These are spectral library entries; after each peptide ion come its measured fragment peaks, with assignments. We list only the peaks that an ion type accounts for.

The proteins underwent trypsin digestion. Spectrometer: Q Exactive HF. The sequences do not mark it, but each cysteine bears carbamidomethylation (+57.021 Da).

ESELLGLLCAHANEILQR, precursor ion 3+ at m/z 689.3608
143.118[18.7] internal LG-CO|171.113[40.1] internal LG|175.119[37.2] y1+|199.072[26.6] b2-H2O+|243.134[19.4] internal EL|284.198[17.3] internal LLG
328.113[51.7] b3-H2O+|346.125[20.8] b3+|441.196[20.3] b4-H2O+|490.767[20.3] y8++|606.301[19.6] y10++|606.801[20.0] y10++ M+1
662.847[37.3] y11++|719.381[16.4] y12++|747.896[100.0] y13++|772.427[32.1] y6+|804.440[64.9] y14++|843.469[48.6] y7+
980.526[42.7] y8+|1051.559[29.0] y9+
Reliability: 0.99

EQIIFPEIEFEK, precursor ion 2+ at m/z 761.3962
120.081[46.4] imm F|129.102[36.9] y1-H2O+|147.113[15.2] y1+|199.109[14.1] internal PE-CO|227.103[17.3] internal PE|240.098[67.5] b2-H2O+
258.108[90.6] b2+|340.188[15.3] internal PEI|353.181[76.2] b3-H2O+|371.191[36.6] b3+|423.224[23.4] y3+|446.227[11.7] y7++
466.267[13.7] b4-H2O+|469.227[17.6] internal PEIE|552.265[17.0] y4+|616.295[17.7] internal PEIEF|665.351[18.4] y5+|891.444[100.0] y7+
1038.512[66.7] y8+|1151.598[35.0] y9+|1264.684[15.3] y10+
Reliability: 0.99

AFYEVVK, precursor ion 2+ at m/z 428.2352
72.082[16.1] imm V|84.081[7.3] imm K-NH3|120.081[100.0] imm F|129.103[12.2] y1-H2O+|130.087[6.0] y1-NH3+|136.076[19.7] imm Y
147.113[16.0] y1+|191.118[72.9] a2+|201.124[3.9] internal EV-CO|219.112[9.1] b2+|228.171[2.3] y2-H2O+|229.119[2.9] internal EV
246.181[18.8] y2+|265.118[3.6] internal YE-CO|283.145[4.9] internal FY-CO|293.113[26.5] internal YE|311.140[2.8] internal FY|345.250[9.4] y3+
392.182[22.6] internal YEV|440.180[3.2] internal FYE|456.281[3.5] y4-H2O+|474.292[8.4] y4+|637.356[22.9] y5+
Reliability: 0.98

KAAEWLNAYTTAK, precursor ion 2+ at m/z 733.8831
129.102[100.0] y1-H2O+|130.086[19.3] y1-NH3+|136.075[36.3] imm Y|147.113[33.0] y1+|159.091[14.7] imm W|200.139[15.4] b2+
201.123[21.3] y2-NH3+|218.150[8.4] y2+|420.241[6.0] y4+|768.382[16.1] y7+|881.464[8.8] y8+|1067.544[7.9] y9+
1267.617[8.1] y11+|1338.645[7.8] y12+
Reliability: 0.99

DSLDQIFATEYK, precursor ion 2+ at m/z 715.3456
101.071[23.9] imm Q|120.081[100.0] imm F|129.102[58.3] y1-H2O+|130.087[18.4] y1-NH3+|136.076[85.1] imm Y|147.113[52.2] y1+
173.128[22.7] internal SL-CO|175.071[28.7] a2+|201.123[30.0] internal SL|203.066[33.3] b2+|229.118[10.3] internal LD|244.093[28.5] internal DQ
298.139[34.4] b3-H2O+|310.176[40.7] y2+|357.177[25.7] internal LDQ|540.262[31.1] y4+|611.303[31.8] y5+|758.372[72.9] y6+
871.448[25.0] y7+|1114.540[33.8] y9+
Reliability: 0.99